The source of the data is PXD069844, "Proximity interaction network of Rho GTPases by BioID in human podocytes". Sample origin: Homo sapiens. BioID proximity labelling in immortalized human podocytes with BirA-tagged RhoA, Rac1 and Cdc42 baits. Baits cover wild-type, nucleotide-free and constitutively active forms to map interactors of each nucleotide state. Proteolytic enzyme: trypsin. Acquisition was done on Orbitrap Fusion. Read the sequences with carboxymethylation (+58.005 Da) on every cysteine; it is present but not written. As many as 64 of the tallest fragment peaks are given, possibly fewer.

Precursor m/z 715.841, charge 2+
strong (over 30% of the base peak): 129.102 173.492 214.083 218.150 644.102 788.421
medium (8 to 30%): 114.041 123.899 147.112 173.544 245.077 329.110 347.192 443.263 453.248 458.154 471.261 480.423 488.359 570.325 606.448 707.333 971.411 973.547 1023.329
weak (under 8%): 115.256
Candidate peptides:
* (fo)-GQDEGKAQELEAK | 85%
* other | 15%
PTMs: formylation on the N-terminus; Matched intensity: 50%; Bonds covered: 8 of 12; Taxon: Homo sapiens; Order not shown by the fragments: G1-Q2, G5-K6, A7-E9
Peak identities: 129.102 [y1-H2O]; 147.112 [y1]; 214.083 [b2]; 218.150 [y2]; 245.077 [int. DE]; 329.110 [b3]; 347.192 [y3]; 458.154 [b4]; 707.333 [precursor-NH3^2+]; 788.421 [y7]; 971.411 [b9]; 973.547 [y9]